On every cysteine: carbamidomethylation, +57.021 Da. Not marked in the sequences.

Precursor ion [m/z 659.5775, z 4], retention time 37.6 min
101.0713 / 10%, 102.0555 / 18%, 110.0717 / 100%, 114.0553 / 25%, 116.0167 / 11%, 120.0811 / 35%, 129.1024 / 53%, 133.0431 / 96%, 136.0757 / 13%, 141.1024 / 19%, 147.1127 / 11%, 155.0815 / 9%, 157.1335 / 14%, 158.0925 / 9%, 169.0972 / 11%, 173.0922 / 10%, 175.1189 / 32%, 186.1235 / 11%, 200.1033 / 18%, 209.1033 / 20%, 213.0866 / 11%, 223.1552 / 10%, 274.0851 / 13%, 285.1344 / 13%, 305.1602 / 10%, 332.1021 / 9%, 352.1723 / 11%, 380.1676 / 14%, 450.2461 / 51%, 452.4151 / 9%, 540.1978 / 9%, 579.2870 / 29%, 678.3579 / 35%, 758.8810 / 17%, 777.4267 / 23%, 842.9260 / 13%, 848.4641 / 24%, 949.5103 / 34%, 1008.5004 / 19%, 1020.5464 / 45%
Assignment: [Acetyl]-ACGNAHIGKPAPDFHATAVVEGAFR
How sure: 0.99
Runners-up: none in contention
Molecular formula: C116H175N35O34S
Calculated mass: 2634.2761 Da
Species: Equus caballus
Residues whose order the peaks leave open: G3-K9, P10-A11, P12-H15, G22-F24
Ion assignments:
ion	m/z
Imm-E	102.0555
Imm-H	110.0717
b1	114.0553
Imm-F	120.0811
Imm-C(cam)	133.0431
internal PA-28	141.1024
internal AT-18	155.0815
y1-17	158.0925
internal PA	169.0972
internal AT	173.0922
y1	175.1189
internal GK	186.1235
internal AH	209.1033
internal PD	213.0866
b2	274.0851
internal FH	285.1344
y2-17	305.1602
internal CGN	332.1021
internal GNAH	380.1676
y4	450.2461
y5	579.2870
y6	678.3579
y14^2	758.8810
y7	777.4267
y16^2	842.9260
y8	848.4641
y9	949.5103
y10	1020.5464

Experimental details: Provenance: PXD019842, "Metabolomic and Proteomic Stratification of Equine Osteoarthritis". Organism of origin: Equus caballus. Sample conditions: material: synovial fluid; extract: native (no depletion). For digestion, trypsin was used. MS used: Q Exactive.